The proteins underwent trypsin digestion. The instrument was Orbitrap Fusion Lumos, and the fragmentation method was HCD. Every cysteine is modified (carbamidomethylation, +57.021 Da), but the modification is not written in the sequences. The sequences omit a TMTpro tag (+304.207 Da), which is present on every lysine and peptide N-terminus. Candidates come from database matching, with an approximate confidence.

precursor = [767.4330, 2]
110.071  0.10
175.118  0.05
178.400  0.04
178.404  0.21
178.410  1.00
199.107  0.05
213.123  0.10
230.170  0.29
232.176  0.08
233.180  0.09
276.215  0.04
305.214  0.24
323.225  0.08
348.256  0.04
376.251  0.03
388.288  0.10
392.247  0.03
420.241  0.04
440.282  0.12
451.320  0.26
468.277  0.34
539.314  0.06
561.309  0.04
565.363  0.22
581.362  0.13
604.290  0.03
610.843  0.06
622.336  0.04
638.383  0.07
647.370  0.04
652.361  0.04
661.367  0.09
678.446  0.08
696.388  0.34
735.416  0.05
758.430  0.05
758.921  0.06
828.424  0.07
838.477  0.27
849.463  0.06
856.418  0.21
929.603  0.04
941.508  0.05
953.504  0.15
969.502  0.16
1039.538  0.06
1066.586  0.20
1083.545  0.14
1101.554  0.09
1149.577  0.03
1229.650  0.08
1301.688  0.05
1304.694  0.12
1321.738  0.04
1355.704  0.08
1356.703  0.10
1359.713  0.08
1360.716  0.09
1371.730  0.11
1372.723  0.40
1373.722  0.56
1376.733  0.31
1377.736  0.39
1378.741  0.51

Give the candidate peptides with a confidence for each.
YLDCINK (0.99)

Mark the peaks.
305.214,tag ion
440.282,a1
451.320,y1
468.277,b1
565.363,y2
581.362,b2
678.446,y3
696.388,b3
758.430,precursor-H2O 2+
758.921,precursor-NH3 2+
828.424,a4
838.477,y4
856.418,b4
941.508,a5
953.504,y5
969.502,b5
1066.586,y6
1083.545,b6

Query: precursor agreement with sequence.
The deviation from the calculated m/z of 767.4332 is -0.2 ppm.

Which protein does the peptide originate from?
Growth arrest-specific protein 6 (GAS6, Q14393), residues 92 to 98.